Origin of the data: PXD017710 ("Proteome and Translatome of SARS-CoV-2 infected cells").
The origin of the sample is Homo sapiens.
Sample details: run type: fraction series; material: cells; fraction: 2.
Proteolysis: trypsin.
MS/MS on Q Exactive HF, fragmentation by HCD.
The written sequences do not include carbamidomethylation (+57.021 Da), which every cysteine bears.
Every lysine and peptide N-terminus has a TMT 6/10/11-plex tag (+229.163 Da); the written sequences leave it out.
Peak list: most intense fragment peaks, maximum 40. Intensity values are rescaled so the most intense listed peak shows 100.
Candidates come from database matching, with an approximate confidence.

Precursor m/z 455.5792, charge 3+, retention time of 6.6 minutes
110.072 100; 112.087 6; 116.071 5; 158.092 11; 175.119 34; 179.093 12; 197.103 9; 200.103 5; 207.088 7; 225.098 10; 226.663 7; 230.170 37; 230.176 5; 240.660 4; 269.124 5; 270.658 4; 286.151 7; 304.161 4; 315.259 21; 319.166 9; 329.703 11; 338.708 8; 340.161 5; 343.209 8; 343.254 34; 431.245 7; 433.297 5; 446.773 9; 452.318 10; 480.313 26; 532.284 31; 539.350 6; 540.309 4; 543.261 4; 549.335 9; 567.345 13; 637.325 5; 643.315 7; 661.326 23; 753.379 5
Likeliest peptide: IHSHEGTAQR (almost certain)
Modified residues: only the fixed ones
Formula: C54[13C]4H94N19[15N]O18
Calculated mass: 1363.7160 Da
Precursor error: -0.1 ppm
Bond coverage: 6 of 9
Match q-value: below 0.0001
Source protein: Envoplakin (EVPL, Q92817)
Residues whose order the peaks leave open: G6-Q9
Identified fragments: 110.072 imm. H, 112.087 imm. R-NH3, 158.092 y1-NH3, 175.119 y1, 197.103 int HS-CO, 200.103 int AQ, 207.088 int HS-H2O, 225.098 int HS, 230.170 cleaved tag, 240.660 b2(2+), 286.151 y2-NH3, 315.259 a1, 343.254 b1, 452.318 a2, 480.313 b2, 532.284 y5, 539.350 a3, 549.335 b3-H2O, 567.345 b3, 643.315 y6-H2O, 661.326 y6